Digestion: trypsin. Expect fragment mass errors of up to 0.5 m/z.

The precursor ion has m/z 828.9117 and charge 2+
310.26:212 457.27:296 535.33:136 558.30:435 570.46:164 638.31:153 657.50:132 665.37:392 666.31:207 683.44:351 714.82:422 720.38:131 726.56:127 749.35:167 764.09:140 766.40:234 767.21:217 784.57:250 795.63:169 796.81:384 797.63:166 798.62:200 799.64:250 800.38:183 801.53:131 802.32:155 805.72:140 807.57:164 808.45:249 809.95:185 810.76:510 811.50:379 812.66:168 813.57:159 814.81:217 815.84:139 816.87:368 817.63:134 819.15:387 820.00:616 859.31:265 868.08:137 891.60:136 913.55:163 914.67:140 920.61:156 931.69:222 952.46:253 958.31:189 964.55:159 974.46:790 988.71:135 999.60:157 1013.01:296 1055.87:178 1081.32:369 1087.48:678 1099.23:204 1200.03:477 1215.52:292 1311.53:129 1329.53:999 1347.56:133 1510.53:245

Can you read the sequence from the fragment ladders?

The precursor ion at m/z 828.9117 carries charge 2+, so its neutral mass is 1655.809 Da.

y ions in order from the C-terminus, measured from water plus a proton (19.018):
y? 457.27: +438.25 = an unresolved gap
y? 558.30: +101.03 = T
y? 657.50: +99.20 = V
y? 859.31: +201.81 = maybe A + M, or C + V, or D + S, or T + T; order not shown
y? 974.46: +115.15 = D
y? 1087.48: +113.02 = L/I
y? 1215.52: +128.04 = K/Q
y? 1329.53: +114.01 = N
From the last y ion to the intact peptide (MH+): 327.29 = an unresolved gap

With a proton (1.007) as the starting point, the b ladder from the N-terminus reads:
b? 570.46: +569.45 = an unresolved gap
b? 683.44: +112.98 = L/I
b? 913.55: +230.11 = maybe D + D, or E + T, or M + V; order not shown
b? 1347.56: +434.01 = an unresolved gap
b? 1510.53: +162.97 = Y
End of the b ladder to MH+ - H2O: 128.28 = K/Q

The complement of y 859.31 lies 115.04 from b 913.55: D
The complement of y 657.50 lies 86.77 from b 913.55: S
The complement of y 457.27 lies 147.01 from b 1347.56: F

Putting the steps together: <327.29>N(K/Q)LDDSVTFY(K/Q). This is not a full sequence. I and L are not distinguished.

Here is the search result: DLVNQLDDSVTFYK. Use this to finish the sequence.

327.29: DLV, 327.179 by calculation
Peptide mass: 1655.804 Da (calculated).

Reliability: confident
Peak assignments: 310.26 -> y(2)+ or b(3)-H2O+ | 457.27 -> y(3)+ | 558.30 -> y(4)+ | 570.46 -> b(5)+ | 657.50 -> y(5)+ | 665.37 -> y(11)++ or b(6)-H2O+ | 683.44 -> b(6)+ | 714.82 -> y(12)++ | 820.00 -> precursor-H2O++ | 859.31 -> y(7)+ | 913.55 -> b(8)+ | 974.46 -> y(8)+ | 1087.48 -> y(9)+ | 1215.52 -> y(10)+ | 1311.53 -> y(11)-H2O+ | 1329.53 -> y(11)+ | 1347.56 -> b(12)+ | 1510.53 -> b(13)+